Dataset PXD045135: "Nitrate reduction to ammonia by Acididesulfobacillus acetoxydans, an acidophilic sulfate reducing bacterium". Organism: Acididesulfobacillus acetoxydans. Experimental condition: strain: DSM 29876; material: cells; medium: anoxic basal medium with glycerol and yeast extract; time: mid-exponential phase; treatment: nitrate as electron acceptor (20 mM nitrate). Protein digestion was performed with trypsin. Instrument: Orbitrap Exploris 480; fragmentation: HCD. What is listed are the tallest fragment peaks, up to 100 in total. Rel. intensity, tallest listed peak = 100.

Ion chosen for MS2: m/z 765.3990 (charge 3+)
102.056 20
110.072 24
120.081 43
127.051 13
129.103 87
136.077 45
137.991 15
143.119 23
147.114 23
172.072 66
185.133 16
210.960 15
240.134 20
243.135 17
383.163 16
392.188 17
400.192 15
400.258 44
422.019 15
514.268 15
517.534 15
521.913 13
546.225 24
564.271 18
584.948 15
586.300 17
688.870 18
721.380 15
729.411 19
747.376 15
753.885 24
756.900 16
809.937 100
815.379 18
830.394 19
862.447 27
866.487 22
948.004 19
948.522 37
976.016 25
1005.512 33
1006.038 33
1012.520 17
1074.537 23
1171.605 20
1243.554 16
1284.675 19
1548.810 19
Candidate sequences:
#1 GNIDYILEMDNIVKEFPGVK 90%
Molecular formula: C104H164N24O32S
Calculated mass: 2293.1664 Da
Matched intensity: 50%
Bond coverage: 8 of 19
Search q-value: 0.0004
Protein match: ABC transporter (DEACI_0418, A0A8S0WED2)
Taxon: Acididesulfobacillus acetoxydans
Residues whose order the peaks leave open: G1-N2, L7-E8, M9-F16, P17-V19
Peak annotations:
y14++	809.937
y1-H2O+	129.103
b2+	172.072
Y immonium	136.077
y4+	400.258
F immonium	120.081
y17++	1005.512
b5-NH3+	546.225
y1+	147.114
b19++	1074.537
y15++	866.487
E immonium	102.056
y16++	948.004
y12++	688.870
b4-NH3+	383.163
b4+	400.192